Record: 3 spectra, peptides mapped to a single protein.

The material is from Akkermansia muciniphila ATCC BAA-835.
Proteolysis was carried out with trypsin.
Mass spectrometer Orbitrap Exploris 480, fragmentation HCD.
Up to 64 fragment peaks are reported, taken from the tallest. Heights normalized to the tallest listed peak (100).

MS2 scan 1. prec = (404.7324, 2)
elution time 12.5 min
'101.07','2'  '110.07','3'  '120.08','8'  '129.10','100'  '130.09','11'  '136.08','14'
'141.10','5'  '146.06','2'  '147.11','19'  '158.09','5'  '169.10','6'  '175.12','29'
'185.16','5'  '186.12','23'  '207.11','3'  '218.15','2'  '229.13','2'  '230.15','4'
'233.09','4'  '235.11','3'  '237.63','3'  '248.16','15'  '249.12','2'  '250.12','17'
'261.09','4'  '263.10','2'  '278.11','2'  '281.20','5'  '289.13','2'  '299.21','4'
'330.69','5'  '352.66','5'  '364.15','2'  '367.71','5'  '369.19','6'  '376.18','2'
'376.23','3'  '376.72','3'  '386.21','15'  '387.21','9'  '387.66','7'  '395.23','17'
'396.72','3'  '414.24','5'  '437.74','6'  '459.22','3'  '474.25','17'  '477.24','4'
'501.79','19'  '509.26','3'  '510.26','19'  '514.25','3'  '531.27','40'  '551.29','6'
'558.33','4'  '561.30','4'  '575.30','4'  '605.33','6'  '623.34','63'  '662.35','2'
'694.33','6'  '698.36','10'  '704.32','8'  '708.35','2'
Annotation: y1 +K = 147.11; y2 +T = 248.16; y3 +F = 395.23; y4 +D = 510.26; y5 +L = 623.34; b2 +GK = 186.12; b3 +L = 299.21; b4 +D = 414.24; b5 +F = 561.30; b6 +T = 662.35; y1-18 = 129.10; y1-17 = 130.09; y2-18 = 230.15; y5-18 = 605.33; y6-17^2 = 367.71; b2-17 = 169.10; b3-18 = 281.20; DFT internal = 364.15; LDFT internal = 477.24; imm. F = 120.08
Potential peptides:
* GKLDFTK (0.99)

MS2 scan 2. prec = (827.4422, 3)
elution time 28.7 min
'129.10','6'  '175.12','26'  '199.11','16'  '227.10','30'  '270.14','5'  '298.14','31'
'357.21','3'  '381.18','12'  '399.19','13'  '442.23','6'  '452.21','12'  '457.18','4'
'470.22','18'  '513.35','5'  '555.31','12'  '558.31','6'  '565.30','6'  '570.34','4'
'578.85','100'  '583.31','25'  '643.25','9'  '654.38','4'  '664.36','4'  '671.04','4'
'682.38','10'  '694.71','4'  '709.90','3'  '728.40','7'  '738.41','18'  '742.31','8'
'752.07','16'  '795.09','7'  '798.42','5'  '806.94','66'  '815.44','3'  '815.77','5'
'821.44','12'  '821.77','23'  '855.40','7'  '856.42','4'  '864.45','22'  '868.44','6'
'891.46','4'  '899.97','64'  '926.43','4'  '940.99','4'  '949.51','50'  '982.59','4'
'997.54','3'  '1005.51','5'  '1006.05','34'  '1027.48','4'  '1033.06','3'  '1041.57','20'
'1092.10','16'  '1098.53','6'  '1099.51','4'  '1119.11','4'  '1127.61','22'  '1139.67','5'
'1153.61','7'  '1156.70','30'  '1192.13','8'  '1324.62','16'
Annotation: y1 +R = 175.12; y4 +PLK = 513.35; y10 = 1156.70; y10^2 = 578.85; y12^2 +FD = 709.90; y13^2 +G = 738.41; y14^2 +H = 806.94; y15^2 +D = 864.45; y16^2 +A = 899.97; y17^2 +V = 949.51; y18^2 +L = 1006.05; y19^2 +A = 1041.57; y20^2 +T = 1092.10; y20^3 = 728.40; y21^2 +A = 1127.61; y21^3 = 752.07; y22^2 +E = 1192.13; y22^3 = 795.09; b2 +PE = 227.10; b3 +A = 298.14; b4 +T = 399.19; b5 +A = 470.22; b6 +L = 583.31; b7 +V = 682.38; b9 +AD = 868.44; b10 +H = 1005.51; b13 +GFD = 1324.62; b22^2 = 1153.61; y10-17 = 1139.67; y10-17^2 = 570.34; y14-17^2 = 798.42; y16-17^2 = 891.46; y17-17^2 = 940.99; y18-17^2 = 997.54; y19-17^2 = 1033.06; y21-17^2 = 1119.11; b4-18 = 381.18; b5-18 = 452.21; b6-18 = 565.30; b7-18 = 664.36; a2 = 199.11; a3 = 270.14; a5 = 442.23; a6 = 555.31; parent-18^3 = 821.44; parent-17^3 = 821.77; ATAL internal = 357.21
Potential peptides:
* PEATALVADHGFDPVYGARPLKR (0.99)

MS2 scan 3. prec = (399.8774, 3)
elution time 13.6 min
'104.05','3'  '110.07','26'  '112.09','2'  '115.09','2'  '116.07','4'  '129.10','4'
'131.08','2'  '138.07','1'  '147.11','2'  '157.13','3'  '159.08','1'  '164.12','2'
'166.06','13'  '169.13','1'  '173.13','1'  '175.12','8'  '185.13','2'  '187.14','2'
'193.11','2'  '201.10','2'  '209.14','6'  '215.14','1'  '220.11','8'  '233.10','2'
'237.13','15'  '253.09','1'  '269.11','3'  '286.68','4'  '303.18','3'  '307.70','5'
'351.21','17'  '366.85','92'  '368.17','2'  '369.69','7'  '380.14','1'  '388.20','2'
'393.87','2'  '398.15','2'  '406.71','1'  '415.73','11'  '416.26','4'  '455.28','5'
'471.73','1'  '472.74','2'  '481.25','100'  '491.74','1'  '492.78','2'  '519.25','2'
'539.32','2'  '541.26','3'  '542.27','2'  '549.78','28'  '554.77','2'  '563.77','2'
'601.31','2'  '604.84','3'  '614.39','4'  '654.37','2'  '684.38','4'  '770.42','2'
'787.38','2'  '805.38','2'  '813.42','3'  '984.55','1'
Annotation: y1 +R = 175.12; y3 +GA = 303.18; y4 +L = 416.26; y5^2 +R = 286.68; y6^2 +E = 351.21; y7^2 +E = 415.73; y8^2 +M = 481.25; y9^2 +H = 549.78; y9^3 = 366.85; b2 +VH = 237.13; b3 +M = 368.17; y6-17 = 684.38; y7-17 = 813.42; y8-17^2 = 472.74; y9-17^2 = 541.26; a2 = 209.14; HM internal = 269.11; HME-18 internal = 380.14; HME internal = 398.15; imm. M = 104.05; imm. H = 110.07; imm. R-17 = 112.09
Potential peptides:
* VHMEERLGAR (0.99)

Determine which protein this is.
Chaperone protein ClpB (clpB, B2UQD4).

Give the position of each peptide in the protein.
VHMEERLGAR (563-572), PEATALVADHGFDPVYGARPLKR (797-819), GKLDFTK (851-857).

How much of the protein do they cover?
Sequence coverage is 5% (40 of 860 residues).